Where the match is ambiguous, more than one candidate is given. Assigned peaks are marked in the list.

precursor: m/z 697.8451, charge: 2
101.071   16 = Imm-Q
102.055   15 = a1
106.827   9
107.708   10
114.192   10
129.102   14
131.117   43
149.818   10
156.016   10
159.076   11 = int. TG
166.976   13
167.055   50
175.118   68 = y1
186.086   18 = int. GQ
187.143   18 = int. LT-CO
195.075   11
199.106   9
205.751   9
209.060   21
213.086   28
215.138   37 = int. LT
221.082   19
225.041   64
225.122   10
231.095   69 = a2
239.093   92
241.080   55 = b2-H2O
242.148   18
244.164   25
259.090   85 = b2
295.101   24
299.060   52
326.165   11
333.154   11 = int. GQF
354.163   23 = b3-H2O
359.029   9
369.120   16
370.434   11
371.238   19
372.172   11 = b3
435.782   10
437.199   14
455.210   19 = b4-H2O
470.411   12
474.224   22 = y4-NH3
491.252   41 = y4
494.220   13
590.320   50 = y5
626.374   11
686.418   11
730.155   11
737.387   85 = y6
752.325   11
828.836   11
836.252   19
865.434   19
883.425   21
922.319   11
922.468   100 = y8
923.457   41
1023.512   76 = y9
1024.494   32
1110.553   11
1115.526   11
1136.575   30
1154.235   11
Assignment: EELTGQFVNTTR
Estimated confidence: almost certain
PTMs: none; Intensity explained: 47%; Backbone bonds with an ion: 7 of 11; From protein: Enoyl-[acyl-carrier-protein] reductase [NADH] (fabI, A0A0K2G6S1); Residues the ladder does not order: G5-Q6, N9-T11

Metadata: Taxon: Nitrospira moscoviensis. Recorded for this sample: run type: fraction series; strain: M-1; genome: NZ_CP011801.1; material: cells; medium: NOB mineral salts medium with nitrite; setting: membrane bioreactor, steady state; extract: soluble protein fraction, high pH reversed-phase fractionated; fraction: high pH fraction 2. Enzyme used for proteolysis: trypsin. Instrument: Q Exactive.